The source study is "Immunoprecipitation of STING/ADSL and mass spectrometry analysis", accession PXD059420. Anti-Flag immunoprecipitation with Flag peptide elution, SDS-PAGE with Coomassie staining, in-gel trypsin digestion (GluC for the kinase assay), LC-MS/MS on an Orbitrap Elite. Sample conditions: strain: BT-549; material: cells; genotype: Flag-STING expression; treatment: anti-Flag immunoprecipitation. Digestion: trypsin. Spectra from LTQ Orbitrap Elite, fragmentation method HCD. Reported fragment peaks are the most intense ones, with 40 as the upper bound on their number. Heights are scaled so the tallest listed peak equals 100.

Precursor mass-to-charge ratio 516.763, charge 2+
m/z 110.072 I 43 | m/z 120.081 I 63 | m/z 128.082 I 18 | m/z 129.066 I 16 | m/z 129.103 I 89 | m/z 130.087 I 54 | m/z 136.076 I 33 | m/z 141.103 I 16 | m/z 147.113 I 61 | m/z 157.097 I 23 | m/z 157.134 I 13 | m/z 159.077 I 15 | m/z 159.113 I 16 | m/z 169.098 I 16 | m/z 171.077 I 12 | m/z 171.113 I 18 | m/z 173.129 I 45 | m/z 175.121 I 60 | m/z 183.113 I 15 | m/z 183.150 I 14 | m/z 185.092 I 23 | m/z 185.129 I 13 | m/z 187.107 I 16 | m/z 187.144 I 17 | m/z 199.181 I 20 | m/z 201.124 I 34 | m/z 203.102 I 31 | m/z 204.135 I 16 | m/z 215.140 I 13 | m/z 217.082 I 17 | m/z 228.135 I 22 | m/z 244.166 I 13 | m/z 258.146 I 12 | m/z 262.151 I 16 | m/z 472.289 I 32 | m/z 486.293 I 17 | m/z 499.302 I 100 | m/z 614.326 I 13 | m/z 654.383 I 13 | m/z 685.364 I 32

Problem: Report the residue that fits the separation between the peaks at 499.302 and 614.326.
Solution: The gap equals 115.024 and corresponds to aspartate (D), which has a residue mass of 115.027.

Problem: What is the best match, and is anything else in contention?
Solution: LSM(+15.99)ADPNIR
P(correct): 99%

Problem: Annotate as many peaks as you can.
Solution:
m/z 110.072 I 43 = unassigned | m/z 120.081 I 63 = unassigned | m/z 128.082 I 18 = unassigned | m/z 129.066 I 16 = unassigned | m/z 129.103 I 89 = unassigned | m/z 130.087 I 54 = unassigned | m/z 136.076 I 33 = unassigned | m/z 141.103 I 16 = unassigned | m/z 147.113 I 61 = unassigned | m/z 157.097 I 23 = unassigned | m/z 157.134 I 13 = unassigned | m/z 159.077 I 15 = unassigned | m/z 159.113 I 16 = unassigned | m/z 169.098 I 16 = unassigned | m/z 171.077 I 12 = unassigned | m/z 171.113 I 18 = unassigned | m/z 173.129 I 45 = a2 | m/z 175.121 I 60 = y1 | m/z 183.113 I 15 = b2-H2O | m/z 183.150 I 14 = unassigned | m/z 185.092 I 23 = unassigned | m/z 185.129 I 13 = unassigned | m/z 187.107 I 16 = unassigned | m/z 187.144 I 17 = unassigned | m/z 199.181 I 20 = unassigned | m/z 201.124 I 34 = b2 | m/z 203.102 I 31 = unassigned | m/z 204.135 I 16 = unassigned | m/z 215.140 I 13 = unassigned | m/z 217.082 I 17 = unassigned | m/z 228.135 I 22 = unassigned | m/z 244.166 I 13 = unassigned | m/z 258.146 I 12 = unassigned | m/z 262.151 I 16 = unassigned | m/z 472.289 I 32 = unassigned | m/z 486.293 I 17 = unassigned | m/z 499.302 I 100 = y4 | m/z 614.326 I 13 = y5 | m/z 654.383 I 13 = unassigned | m/z 685.364 I 32 = y6

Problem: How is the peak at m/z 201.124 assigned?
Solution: Assignment for m/z 201.124: b2, i.e. the first 2 residues (LS), charge 1+.